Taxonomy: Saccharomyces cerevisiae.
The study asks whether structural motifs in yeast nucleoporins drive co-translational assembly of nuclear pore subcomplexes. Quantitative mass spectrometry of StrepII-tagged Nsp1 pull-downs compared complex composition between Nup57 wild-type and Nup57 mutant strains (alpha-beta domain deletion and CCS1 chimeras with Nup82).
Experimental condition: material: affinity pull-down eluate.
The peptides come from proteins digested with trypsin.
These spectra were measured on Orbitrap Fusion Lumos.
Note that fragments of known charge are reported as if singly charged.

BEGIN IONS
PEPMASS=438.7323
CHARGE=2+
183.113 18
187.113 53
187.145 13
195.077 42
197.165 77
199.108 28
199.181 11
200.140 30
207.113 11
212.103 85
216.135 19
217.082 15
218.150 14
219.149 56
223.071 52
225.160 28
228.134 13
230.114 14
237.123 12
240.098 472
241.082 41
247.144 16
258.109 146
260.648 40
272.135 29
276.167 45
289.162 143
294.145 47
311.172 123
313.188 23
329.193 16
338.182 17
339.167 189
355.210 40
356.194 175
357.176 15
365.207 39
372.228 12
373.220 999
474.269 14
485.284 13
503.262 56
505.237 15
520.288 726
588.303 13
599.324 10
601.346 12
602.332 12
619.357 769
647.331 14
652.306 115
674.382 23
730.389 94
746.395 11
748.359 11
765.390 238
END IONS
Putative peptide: EQVFPTR
Match probability: 99%
Not ruled out: none
Modifications: none
Monoisotopic mass: 875.4501 Da
Intensity explained: 75%
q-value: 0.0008
From protein: V-type proton ATPase subunit D (VMA8, P32610)
Protein positions: 6-12
Order not fixed by the main ion series: E1-Q2, T6-R7
Annotation: [(199.108, "internal-PT"), (200.140, "internal-QV-CO"), (219.149, "internal-VF-CO"), (228.134, "internal-QV"), (230.114, "a2"), (240.098, "b2-H2O"), (241.082, "b2-NH3"), (247.144, "internal-VF"), (258.109, "b2"), (260.648, "y4^2+"), (276.167, "y2"), (339.167, "b3-H2O"), (355.210, "y3-H2O"), (356.194, "y3-NH3"), (357.176, "b3"), (365.207, "y6-H2O^2+"), (373.220, "y3"), (503.262, "y4-NH3"), (520.288, "y4"), (601.346, "y5-H2O"), (602.332, "y5-NH3"), (619.357, "y5"), (730.389, "y6-NH3")]